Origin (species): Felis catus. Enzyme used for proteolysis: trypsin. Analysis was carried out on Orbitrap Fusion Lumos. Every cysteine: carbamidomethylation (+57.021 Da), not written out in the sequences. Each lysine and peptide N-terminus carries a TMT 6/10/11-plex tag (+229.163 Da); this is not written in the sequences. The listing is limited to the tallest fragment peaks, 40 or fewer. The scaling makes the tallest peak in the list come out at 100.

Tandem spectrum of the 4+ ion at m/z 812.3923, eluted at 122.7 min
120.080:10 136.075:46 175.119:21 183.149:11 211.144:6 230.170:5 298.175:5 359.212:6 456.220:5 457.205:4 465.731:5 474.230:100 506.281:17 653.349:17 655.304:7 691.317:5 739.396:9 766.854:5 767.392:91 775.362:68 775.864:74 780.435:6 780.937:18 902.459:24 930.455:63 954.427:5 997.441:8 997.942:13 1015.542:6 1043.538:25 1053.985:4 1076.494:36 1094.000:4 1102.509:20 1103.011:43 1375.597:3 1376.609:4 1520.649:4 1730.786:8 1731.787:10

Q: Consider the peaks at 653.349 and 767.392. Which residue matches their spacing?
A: Gap 114.043: asparagine (N), residue mass 114.043.

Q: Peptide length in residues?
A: The peptide has 25 residues.

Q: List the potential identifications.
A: EFFNYLPLSNQDPAPIRECHDPSDR 99%

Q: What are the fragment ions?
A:
m/z 120.080: imm. F
m/z 136.075: imm. Y
m/z 175.119: y1
m/z 183.149: int. LP-CO
m/z 211.144: int. LP
m/z 230.170: whole tag
m/z 298.175: int. PLS
m/z 359.212: b1
m/z 456.220: y4-H2O
m/z 457.205: y4-NH3
m/z 474.230: y4
m/z 506.281: b2
m/z 653.349: b3
m/z 655.304: int. PLSNQD
m/z 691.317: y11(2+)
m/z 739.396: a4
m/z 766.854: y13-NH3(2+)
m/z 767.392: b4
m/z 775.362: y13(2+)
m/z 775.864: y13(2+) M+1
m/z 902.459: a5
m/z 930.455: b5
m/z 997.441: y17(2+)
m/z 997.942: y17(2+) M+1
m/z 1015.542: a6
m/z 1043.538: b6
m/z 1053.985: y18(2+)
m/z 1094.000: y19-NH3(2+)
m/z 1102.509: y19(2+)
m/z 1103.011: y19(2+) M+1

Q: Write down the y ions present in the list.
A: y1, y4, y11, y13, y17, y18 and y19.

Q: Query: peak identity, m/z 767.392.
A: Peak m/z 767.392 -> b4: the first 4 residues (EFFN), charge 1+.